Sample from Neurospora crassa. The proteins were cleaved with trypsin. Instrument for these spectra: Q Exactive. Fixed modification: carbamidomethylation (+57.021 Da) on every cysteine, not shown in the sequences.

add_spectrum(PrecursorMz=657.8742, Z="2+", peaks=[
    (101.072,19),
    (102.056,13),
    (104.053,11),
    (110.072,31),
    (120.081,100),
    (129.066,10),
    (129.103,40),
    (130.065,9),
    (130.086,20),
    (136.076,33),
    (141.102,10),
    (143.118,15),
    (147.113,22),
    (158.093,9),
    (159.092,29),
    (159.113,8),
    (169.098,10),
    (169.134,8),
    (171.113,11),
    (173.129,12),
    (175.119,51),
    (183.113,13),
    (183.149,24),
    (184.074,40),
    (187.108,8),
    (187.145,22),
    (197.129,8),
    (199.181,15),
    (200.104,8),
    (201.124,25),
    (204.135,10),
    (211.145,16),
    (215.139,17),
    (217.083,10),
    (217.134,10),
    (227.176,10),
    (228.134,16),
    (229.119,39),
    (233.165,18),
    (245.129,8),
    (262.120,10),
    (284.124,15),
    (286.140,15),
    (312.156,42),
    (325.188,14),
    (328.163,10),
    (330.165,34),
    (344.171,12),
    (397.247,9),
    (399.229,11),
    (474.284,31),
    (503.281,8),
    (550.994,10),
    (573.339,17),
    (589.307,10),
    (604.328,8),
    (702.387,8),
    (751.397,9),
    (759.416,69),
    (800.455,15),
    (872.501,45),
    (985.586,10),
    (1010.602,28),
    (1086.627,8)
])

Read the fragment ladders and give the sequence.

The precursor, m/z 657.8742 with charge state 2+, has neutral mass 1313.734 Da.

We read the y series from the C-terminus, starting from water plus a proton (19.018):
y1 175.119: +156.101 = R
y3 474.284: +299.165 = possibly L/I + W
y4 589.307: +115.023 = D
y5 702.387: +113.080 = L/I
y6 759.416: +57.029 = G
y7 872.501: +113.085 = L/I
y8 985.586: +113.085 = L/I
y9 1086.627: +101.041 = T
Subtract the last y ion from the whole peptide (MH+): 228.11 = possibly D + L/I, or E + V

b fragments, read from the N-terminus, starting with one proton (1.007):
b2 229.119: +228.112 = possibly D + L/I, or E + V, or M + P
b3 330.165: +101.046 = T

Together the steps give <gap 228.112>TLLGLD<gap 299.165>R, with each open stretch written as its mass. Any L could be I.

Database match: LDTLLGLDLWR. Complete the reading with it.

Gap 228.112 -> LD (228.111)
Gap 299.165 -> LW (299.163)
Calculated mass 1313.734 Da; observed 1313.734 Da.

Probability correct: 99%
Marked peaks: y1-17 at 158.093, W immonium at 159.092, y1 at 175.119, a2 at 201.124, b2 at 229.119, internal GLD at 286.140, b3-18 at 312.156, b3 at 330.165, y2-17 at 344.171, y3 at 474.284, y4 at 589.307, y5 at 702.387, y6 at 759.416, y7 at 872.501, y8 at 985.586, y9 at 1086.627